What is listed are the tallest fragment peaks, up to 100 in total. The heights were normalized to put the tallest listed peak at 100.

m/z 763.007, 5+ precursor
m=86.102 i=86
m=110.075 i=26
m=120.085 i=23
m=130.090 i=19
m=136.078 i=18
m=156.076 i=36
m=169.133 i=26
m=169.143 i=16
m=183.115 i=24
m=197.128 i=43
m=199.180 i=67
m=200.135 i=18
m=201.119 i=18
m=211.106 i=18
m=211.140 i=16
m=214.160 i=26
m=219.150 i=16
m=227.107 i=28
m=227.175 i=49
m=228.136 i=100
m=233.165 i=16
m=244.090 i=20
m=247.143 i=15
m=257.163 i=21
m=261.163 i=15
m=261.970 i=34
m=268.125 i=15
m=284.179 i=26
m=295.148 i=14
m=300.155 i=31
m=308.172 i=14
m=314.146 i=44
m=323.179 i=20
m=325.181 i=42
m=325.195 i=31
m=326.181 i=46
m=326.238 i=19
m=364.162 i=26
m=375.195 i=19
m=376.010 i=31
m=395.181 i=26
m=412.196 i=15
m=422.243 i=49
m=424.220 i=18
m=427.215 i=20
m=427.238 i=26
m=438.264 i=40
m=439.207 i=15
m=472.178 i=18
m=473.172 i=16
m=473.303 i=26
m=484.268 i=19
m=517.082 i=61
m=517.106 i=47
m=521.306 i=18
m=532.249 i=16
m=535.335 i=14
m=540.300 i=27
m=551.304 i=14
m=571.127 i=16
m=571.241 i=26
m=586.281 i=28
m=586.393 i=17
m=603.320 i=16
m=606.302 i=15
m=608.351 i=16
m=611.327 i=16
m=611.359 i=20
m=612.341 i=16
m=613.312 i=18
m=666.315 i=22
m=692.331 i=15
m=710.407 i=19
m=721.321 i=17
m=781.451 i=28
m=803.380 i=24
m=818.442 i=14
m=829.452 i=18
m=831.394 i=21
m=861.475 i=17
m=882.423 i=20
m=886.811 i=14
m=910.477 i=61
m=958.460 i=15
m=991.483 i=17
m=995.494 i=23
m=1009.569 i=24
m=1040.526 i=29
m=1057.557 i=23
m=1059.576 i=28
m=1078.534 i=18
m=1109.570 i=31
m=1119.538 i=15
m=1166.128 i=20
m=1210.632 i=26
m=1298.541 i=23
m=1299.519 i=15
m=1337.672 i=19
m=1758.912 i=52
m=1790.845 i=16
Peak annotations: 199.180 is a2; 1758.912 is y14; 422.243 is y3; 227.175 is b2; 1109.570 is y19²⁺; 1040.526 is b9-NH3; 473.303 is b4; 1210.632 is y10; 1057.557 is b9; 1166.128 is y20²⁺; 326.238 is b3; 586.393 is b5
Suggested sequence: LIVFLNENNVPVQLTSISAPEH[Carbamidomethyl]KFEGLTQIFQK
Probability correct: 20%
Also possible: LIVFLNENNVPVQLTSISAPEHK[Carbamidomethyl]FEGLTQIFQK (prob. 10%); LIVFLNENNVPVQLTSISAPE[Carbamidomethyl]HKFEGLTQIFQK (prob. 5%); anything else (prob. 65%)
Same sequence; the site is what is uncertain.
Neutral mass: 3809.999 Da

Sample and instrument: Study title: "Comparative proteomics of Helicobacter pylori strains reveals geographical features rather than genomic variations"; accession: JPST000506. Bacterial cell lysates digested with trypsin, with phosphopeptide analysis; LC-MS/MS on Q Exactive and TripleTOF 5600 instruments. The enzyme used for digestion was trypsin.